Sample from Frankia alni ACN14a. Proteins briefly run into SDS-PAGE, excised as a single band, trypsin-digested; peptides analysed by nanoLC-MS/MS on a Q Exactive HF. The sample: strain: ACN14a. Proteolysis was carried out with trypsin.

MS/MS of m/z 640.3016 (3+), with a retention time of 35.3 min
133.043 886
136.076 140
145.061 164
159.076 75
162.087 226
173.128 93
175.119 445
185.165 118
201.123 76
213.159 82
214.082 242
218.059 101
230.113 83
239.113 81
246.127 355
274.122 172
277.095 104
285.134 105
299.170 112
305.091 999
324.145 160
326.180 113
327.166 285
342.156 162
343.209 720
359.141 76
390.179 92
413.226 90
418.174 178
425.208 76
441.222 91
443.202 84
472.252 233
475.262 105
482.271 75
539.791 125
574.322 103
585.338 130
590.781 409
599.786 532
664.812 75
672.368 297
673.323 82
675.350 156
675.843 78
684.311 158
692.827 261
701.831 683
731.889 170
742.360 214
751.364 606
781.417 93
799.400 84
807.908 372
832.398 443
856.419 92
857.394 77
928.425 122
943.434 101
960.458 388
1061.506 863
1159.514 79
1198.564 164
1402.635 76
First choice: SGC[Carbamidomethyl]LVGFHTQC[Carbamidomethyl]SIEPAR - almost certain, 99%
Mods: carbamidomethylation on C3 and carbamidomethylation on C11 | Elemental formula: C80H127N25O26S2 | Mass error: +0.2 ppm | Bonds covered: 14 of 16 | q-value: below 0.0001 | Source protein: Oxidoreductase (FRAAL4380, Q0RHK4) | Protein's organism: Frankia alni | Order taken from the database: S1-G2, P15-A16
Marked peaks:
- y1 +R, 175.119
- y3 +PA, 343.209
- y4 +E, 472.252
- y5 +I, 585.338
- y6 +S, 672.368
- y7 +C[Carbamidomethyl], 832.398
- y8 +Q, 960.458
- y9 +T, 1061.506
- y10 +H, 1198.564
- y10 2+, 599.786
- y11 2+ +F, 673.323
- y12 2+ +G, 701.831
- y13 2+ +V, 751.364
- y14 2+ +L, 807.908
- b2 +SG, 145.061
- b3 +C[Carbamidomethyl], 305.091
- b4 +L, 418.174
- y3-NH3, 326.180
- y8-NH3, 943.434
- y10-H2O 2+, 590.781
- y11-NH3 2+, 664.812
- y12-H2O 2+, 692.827
- y13-H2O 2+, 742.360
- y14-NH3 2+, 799.400
- a3, 277.095
- a4, 390.179
- SI-CO internal, 173.128
- LV-CO internal, 185.165
- SI internal, 201.123
- LV internal, 213.159
- GC[Carbamidomethyl] internal, 218.059
- TQ internal, 230.113
- HT internal, 239.113
- C[Carbamidomethyl]L-CO internal, 246.127
- C[Carbamidomethyl]L internal, 274.122
- FH internal, 285.134
- GFH internal, 342.156
- VGFH internal, 441.222
- GFHT internal, 443.202
- imm. C(cam), 133.043